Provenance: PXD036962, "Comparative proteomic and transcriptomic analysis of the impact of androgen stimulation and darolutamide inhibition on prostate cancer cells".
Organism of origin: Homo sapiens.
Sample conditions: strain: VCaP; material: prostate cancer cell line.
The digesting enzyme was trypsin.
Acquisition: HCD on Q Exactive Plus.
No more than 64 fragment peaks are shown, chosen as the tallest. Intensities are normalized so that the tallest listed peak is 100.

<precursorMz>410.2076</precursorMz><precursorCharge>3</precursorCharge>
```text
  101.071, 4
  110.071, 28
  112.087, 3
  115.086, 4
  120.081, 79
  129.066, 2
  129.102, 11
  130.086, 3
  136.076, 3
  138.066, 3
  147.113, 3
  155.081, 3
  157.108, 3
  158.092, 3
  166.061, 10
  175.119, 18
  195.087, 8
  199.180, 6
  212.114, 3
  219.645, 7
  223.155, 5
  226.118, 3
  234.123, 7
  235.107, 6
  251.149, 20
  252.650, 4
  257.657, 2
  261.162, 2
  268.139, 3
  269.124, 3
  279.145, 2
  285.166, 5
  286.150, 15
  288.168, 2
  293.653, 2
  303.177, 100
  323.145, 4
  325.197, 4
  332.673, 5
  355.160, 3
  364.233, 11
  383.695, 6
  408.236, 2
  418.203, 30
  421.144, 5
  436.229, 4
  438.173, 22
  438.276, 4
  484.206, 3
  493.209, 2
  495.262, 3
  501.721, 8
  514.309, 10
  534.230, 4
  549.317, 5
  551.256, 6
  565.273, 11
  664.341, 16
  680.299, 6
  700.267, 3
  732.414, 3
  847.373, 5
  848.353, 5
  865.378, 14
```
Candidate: IIHGQDFDQR (99%)
PTMs: none
Formula: C53H81N17O17
Calculated mass: 1227.5996 Da
Mass error: +1.1 ppm
Backbone bonds with an ion: 7 of 9
Precursor neutral mass: 1227.601 Da
Peak assignments: y1 = 175.119, y2 = 303.177, y3 = 418.203, y4 = 565.273, y5 = 680.299, y7 = 865.378, y8 2+ = 501.721, b3 = 364.233, b5 = 549.317, b6 = 664.341, b6 2+ = 332.673, y1-H2O = 157.108, y1-NH3 = 158.092, y2-H2O = 285.166, y2-NH3 = 286.150, y7-H2O = 847.373, y7-NH3 = 848.353, y8-NH3 2+ = 493.209, a2 = 199.180, internal-HG = 195.087, internal-IH-CO = 223.155, internal-IH = 251.149, internal-HGQ = 323.145, internal-IHGQ = 436.229, internal-HGQD = 438.173, Q immonium = 101.071, H immonium = 110.071, R-NH3 immonium = 112.087, F immonium = 120.081